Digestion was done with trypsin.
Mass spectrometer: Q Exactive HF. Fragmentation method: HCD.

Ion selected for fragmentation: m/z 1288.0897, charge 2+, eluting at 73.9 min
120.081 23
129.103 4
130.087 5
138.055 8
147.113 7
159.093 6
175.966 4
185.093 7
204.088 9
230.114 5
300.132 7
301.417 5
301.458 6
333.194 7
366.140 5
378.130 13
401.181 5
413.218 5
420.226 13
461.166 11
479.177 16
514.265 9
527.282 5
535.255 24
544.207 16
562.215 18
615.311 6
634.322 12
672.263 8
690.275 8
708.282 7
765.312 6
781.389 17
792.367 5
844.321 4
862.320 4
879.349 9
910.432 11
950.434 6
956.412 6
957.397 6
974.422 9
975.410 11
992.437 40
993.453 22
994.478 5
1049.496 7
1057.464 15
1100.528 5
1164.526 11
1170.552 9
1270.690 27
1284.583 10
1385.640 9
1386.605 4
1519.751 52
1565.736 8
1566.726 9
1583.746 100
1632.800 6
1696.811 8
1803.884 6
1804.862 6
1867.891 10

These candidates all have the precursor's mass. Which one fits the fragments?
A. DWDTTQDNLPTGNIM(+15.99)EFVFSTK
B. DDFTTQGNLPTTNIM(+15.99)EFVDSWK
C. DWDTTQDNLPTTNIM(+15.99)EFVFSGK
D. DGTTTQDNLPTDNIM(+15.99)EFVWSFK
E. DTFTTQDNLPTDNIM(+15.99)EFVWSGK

Choose B, DDFTTQGNLPTTNIM(+15.99)EFVDSWK.

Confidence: 0.99
What each peak is: imm F (120.081), y1-H2O (129.103), y1-NH3 (130.087), y1 (147.113), imm W (159.093), int(TQ) (230.114), int(QGN) (300.132), y2 (333.194), b3 (378.130), int(TQGN) (401.181), int(QGNL) (413.218), y3 (420.226), b4-H2O (461.166), b4 (479.177), int(PTTNI) (527.282), y4 (535.255), b5-H2O (562.215), y5 (634.322), b6-H2O (690.275), b6 (708.282), b7 (765.312), y6 (781.389), y13^2+ (792.367), b8-NH3 (862.320), b8 (879.349), y7 (910.432), b9-H2O (974.422), b9-NH3 (975.410), b9 (992.437), y8 (1057.464), y9 (1170.552), y10 (1284.583), y11 (1385.640), y13-CH4SO (1519.751), y13-H2O (1565.736), y13-NH3 (1566.726), y13 (1583.746), y14 (1696.811), y16-CH4SO (1803.884), y16 (1867.891)